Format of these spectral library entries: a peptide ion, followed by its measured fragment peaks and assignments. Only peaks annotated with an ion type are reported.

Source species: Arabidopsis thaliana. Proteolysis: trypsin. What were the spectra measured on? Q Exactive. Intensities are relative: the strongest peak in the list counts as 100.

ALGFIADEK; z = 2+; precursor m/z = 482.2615
147.112=2 (y1)
157.133=47 (a2)
177.101=5 (int(GF-28))
185.128=13 (b2)
205.097=3 (int(GF))
242.149=10 (b3)
245.075=1 (int(DE))
258.144=10 (y2-18)
276.155=16 (y2)
300.156=3 (int(IAD))
318.180=9 (int(LGF))
361.224=3 (a4)
389.217=5 (b4)
391.181=9 (y3)
444.208=2 (y4-18)
462.218=20 (y4)
557.293=2 (y5-18)
575.302=22 (y5)
779.390=100 (y7)
892.472=4 (y8)
Assignment confidence: 0.99

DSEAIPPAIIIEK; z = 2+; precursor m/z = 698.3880
141.102=5 (int(PA-28))
169.097=9 (int(PA))
185.055=3 (b2-18)
201.087=4 (int(EA))
203.066=6 (b2)
288.119=2 (int(SEA))
314.096=11 (b3-18)
332.108=15 (b3)
385.133=7 (b4-18)
403.145=34 (b4)
440.778=6 (y8(2+))
488.236=2 (a5)
492.318=7 (int(PPAII))
516.229=3 (b5)
605.403=5 (int(PPAIII))
689.872=7 (precursor-17(2+))
783.494=3 (y7)
862.542=2 (y8-18)
880.548=100 (y8)
993.637=6 (y9)
1064.660=3 (y10)
Assignment confidence: 0.99

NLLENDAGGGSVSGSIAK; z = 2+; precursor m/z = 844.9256
147.113=6 (y1)
200.139=57 (a2)
218.151=11 (y2)
228.134=45 (b2)
230.077=3 (int(ND))
244.093=3 (int(EN))
313.225=4 (a3)
323.208=6 (b3-18)
324.191=3 (b3-17)
331.233=4 (y3)
341.216=48 (b3)
357.174=9 (int(LEN))
418.267=4 (y4)
470.260=12 (b4)
472.199=9 (int(LEND))
475.286=10 (y5)
562.318=31 (y6)
661.391=7 (y7)
682.304=5 (b6-17)
699.338=6 (b6)
722.855=8 (y16-17(2+))
731.362=9 (y16(2+))
748.419=10 (y8)
753.346=7 (b7-17)
770.374=6 (b7)
805.442=19 (y9)
827.383=4 (b8)
862.460=28 (y10)
901.478=4 (y11-18)
919.481=100 (y11)
941.429=4 (b10)
990.516=56 (y12)
1105.549=33 (y13)
1201.582=12 (y14-18)
1219.586=66 (y14)
1330.620=19 (y15-18)
1348.628=80 (y15)
Assignment confidence: 0.99